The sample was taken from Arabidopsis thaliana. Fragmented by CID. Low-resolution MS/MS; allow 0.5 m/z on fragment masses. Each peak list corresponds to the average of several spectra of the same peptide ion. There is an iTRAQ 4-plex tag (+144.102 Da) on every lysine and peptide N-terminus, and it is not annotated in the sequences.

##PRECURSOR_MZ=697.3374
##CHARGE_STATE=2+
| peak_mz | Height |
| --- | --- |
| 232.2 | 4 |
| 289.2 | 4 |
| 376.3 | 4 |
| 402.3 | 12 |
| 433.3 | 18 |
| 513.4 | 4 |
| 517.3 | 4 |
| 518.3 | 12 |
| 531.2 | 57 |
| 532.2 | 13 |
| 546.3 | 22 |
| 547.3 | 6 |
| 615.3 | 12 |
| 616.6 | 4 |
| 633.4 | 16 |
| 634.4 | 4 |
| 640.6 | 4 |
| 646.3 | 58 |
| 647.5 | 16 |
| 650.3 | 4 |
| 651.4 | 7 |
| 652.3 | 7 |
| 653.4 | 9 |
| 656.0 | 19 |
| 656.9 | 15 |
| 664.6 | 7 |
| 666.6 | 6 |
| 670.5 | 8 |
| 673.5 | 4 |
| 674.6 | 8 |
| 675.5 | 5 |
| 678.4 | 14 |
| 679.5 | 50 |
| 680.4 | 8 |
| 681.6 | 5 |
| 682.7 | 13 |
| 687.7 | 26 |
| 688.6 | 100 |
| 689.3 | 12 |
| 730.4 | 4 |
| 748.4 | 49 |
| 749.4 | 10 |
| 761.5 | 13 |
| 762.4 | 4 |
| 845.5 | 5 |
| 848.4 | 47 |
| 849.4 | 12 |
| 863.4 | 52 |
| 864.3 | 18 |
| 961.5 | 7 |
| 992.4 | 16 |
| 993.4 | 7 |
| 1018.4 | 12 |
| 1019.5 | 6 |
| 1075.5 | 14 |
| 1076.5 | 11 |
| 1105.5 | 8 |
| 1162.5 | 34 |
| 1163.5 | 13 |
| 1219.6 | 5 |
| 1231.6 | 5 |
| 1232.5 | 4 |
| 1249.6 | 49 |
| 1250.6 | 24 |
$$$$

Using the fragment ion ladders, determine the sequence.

Precursor m/z 697.3374 at 2+ works out to 1392.660 Da neutral mass.

Start at 19.018 (water plus a proton) and follow the y series from the C-terminus:
y2 289.2: +270.2 = possibly N + R (order not shown)
y3 402.3: +113.1 = L/I
y4 531.2: +128.9 = E
y5 646.3: +115.1 = D
y6 761.5: +115.2 = D
y7 848.4: +86.9 = S
y8 961.5: +113.1 = L/I
y9 1018.4: +56.9 = G
y10 1075.5: +57.1 = G
y11 1162.5: +87.0 = S
Gap from the last y ion to MH+: 231.2 = S with the terminal +144.10

b ladder, starting at 1.007 for a proton, read from the N-terminus:
b1 232.2: +231.2 = S with the terminal +144.10
b3 376.3: +144.1 = possibly G + S (order not shown)
b4 433.3: +57.0 = G
b5 546.3: +113.0 = L/I
b6 633.4: +87.1 = S
b7 748.4: +115.0 = D
b8 863.4: +115.0 = D
b9 992.4: +129.0 = E
b10 1105.5: +113.1 = L/I
b11 1219.6: +114.1 = N
MH+ minus water minus the last b ion: 156.1 = R

Answer: the peptide is SSGGLSDDEINR, with calculated mass 1392.660 Da. The steps do not tell L from I, so the letters chosen there are not shown by the ladders.

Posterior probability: 99%
Annotated peaks: [(289.2, "y2"), (402.3, "y3"), (531.2, "y4"), (646.3, "y5"), (761.5, "y6"), (848.4, "y7"), (961.5, "y8"), (1018.4, "y9"), (1075.5, "y10"), (1162.5, "y11"), (232.2, "b1"), (376.3, "b3"), (433.3, "b4"), (546.3, "b5"), (633.4, "b6"), (748.4, "b7"), (863.4, "b8"), (992.4, "b9"), (1105.5, "b10"), (1219.6, "b11"), (513.4, "y4-18"), (615.3, "b6-18"), (730.4, "b7-18"), (845.5, "b8-18"), (518.3, "a5"), (688.6, "p-18^2"), (532.2, "y4 isotope"), (547.3, "b5 isotope"), (634.4, "b6 isotope"), (647.5, "y5 isotope"), (749.4, "b7 isotope"), (762.4, "y6 isotope"), (849.4, "y7 isotope"), (864.3, "b8 isotope"), (993.4, "b9 isotope"), (1019.5, "y9 isotope"), (1076.5, "y10 isotope"), (1163.5, "y11 isotope")]